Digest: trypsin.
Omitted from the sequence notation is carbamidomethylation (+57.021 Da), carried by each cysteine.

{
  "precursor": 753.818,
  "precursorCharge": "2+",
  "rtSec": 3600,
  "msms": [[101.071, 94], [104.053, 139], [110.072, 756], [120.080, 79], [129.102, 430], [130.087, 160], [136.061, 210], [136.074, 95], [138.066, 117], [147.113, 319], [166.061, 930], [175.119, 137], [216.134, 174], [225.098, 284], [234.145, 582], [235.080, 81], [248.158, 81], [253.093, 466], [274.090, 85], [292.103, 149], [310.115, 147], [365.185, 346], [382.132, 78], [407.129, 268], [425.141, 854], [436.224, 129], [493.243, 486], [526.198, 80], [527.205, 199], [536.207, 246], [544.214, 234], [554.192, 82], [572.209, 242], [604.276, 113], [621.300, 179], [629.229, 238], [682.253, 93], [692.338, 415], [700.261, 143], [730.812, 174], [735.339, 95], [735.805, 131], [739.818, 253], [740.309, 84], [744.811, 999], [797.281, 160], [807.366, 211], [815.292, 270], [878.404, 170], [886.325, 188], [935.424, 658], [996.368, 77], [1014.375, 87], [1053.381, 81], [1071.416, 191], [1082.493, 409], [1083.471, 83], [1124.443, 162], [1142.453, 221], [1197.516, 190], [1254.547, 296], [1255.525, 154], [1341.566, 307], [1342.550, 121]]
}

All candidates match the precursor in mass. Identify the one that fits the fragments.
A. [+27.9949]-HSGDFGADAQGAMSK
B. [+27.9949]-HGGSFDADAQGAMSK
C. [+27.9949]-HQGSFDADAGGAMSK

A, i.e. [+27.9949]-HSGDFGADAQGAMSK. Looking at matched b and y ions, we get 26 for A, 19 for B and 15 for C.

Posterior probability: 0.90
Marked peaks:
744.81 → precursor-H2O++
166.06 → b1
425.14 → b4
110.07 → imm(H)
935.42 → y10
234.15 → y2
493.24 → y5
253.09 → b2
129.10 → y1-H2O
692.34 → y7
1082.49 → y11
365.19 → y3
147.11 → y1
1341.57 → y14
1254.55 → y13
225.10 → a2
815.29 → b8
407.13 → b4-H2O
536.21 → b11++
572.21 → b5
629.23 → b6
544.21 → a5
1142.45 → b12
807.37 → y8
527.21 → b11-H2O++
1071.42 → b11
1197.52 → y12
886.33 → b9
621.30 → y6
216.13 → y2-H2O
878.40 → y9
1124.44 → b12-H2O
130.09 → y1-NH3
797.28 → b8-H2O
292.10 → b3-H2O
310.12 → b3
700.26 → b7
104.05 → imm(M)
436.22 → y4
138.07 → a1
604.28 → y6-NH3
101.07 → imm(Q)
682.25 → b7-H2O
235.08 → b2-H2O
120.08 → imm(F)
996.37 → b10-H2O